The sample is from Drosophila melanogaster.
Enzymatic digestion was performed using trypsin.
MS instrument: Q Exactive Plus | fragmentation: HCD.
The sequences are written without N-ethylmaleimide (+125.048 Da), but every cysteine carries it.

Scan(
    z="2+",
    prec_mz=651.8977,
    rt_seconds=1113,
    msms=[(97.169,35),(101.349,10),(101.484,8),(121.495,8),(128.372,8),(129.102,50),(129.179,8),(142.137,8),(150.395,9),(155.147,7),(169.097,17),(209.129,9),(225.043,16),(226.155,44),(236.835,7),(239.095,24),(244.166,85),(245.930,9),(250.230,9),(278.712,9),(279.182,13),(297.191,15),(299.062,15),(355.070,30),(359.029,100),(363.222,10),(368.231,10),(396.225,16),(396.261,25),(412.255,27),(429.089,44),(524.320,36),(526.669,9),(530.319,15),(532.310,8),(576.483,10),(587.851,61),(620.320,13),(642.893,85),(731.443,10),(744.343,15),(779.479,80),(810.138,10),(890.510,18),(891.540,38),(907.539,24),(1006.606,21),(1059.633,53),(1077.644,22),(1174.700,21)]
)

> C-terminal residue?
Lysine (K).

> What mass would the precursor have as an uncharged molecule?
1301.781 Da, found by subtracting 1.00728 from the m/z and multiplying the difference by 2.

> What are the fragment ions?
244.166 y2, 412.255 y4, 779.479 y8, 907.539 y9, 1006.606 y10, 1077.644 y11, 1174.700 y12, 587.851 y12++, 226.155 b2, 297.191 b3, 396.261 b4, 524.320 b5, 891.540 b9, 1059.633 b11, 530.319 b11++, 129.102 y1-H2O, 890.510 y9-NH3, 209.129 b2-NH3, 279.182 b3-H2O, 642.893 prec-H2O++, 169.097 int(PA), 368.231 int(PAAK), 396.225 int(PAVQ)

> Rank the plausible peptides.
KPAVQPAAKPAPK
Confidence: confident, 99%

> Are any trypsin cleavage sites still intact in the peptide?
The peptide contains none.

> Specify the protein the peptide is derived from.
Nopp140, isoform E (Nopp140, M9PFZ1), residues 240 to 252.